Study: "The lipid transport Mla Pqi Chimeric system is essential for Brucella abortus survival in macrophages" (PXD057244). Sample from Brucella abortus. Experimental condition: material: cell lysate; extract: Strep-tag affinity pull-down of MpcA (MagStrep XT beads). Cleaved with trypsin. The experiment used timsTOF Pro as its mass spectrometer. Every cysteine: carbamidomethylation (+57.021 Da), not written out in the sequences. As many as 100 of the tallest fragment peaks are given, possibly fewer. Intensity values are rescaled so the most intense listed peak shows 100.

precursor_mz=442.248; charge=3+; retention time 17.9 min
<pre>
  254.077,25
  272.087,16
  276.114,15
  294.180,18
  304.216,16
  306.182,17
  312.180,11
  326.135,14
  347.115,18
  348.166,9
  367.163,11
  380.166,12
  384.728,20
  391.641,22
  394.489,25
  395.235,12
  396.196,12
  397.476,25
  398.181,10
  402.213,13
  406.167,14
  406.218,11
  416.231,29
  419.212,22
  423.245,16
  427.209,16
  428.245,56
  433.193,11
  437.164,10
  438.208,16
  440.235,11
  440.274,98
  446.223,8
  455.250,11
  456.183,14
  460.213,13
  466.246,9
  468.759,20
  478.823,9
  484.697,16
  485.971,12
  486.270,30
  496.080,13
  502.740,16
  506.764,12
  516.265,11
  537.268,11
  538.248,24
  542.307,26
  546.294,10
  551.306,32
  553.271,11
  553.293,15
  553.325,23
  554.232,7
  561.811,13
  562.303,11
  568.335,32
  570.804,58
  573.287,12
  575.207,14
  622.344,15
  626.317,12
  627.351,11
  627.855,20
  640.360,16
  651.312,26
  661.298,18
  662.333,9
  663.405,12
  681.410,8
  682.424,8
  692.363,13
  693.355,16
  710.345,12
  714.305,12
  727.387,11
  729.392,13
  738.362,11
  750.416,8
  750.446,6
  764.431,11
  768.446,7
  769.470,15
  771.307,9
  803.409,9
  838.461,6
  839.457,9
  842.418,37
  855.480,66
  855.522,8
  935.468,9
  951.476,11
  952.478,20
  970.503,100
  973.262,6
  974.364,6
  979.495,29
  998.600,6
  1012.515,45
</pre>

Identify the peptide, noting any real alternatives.
ALGLDSSLQHRK
Confidence in the match: almost certain, 99%
Not ruled out: none close

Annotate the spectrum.
384.728: y6++
423.245: y3-NH3
428.245: y7++
440.274: y3
542.307: y9++
551.306: y4-NH3
561.811: y10-H2O++
562.303: y10-NH3++
568.335: y4
570.804: y10++
626.317: b7-H2O
627.351: y11++
681.410: y5
750.446: y6-H2O
768.446: y6
838.461: y7-NH3
855.480: y7
970.503: y8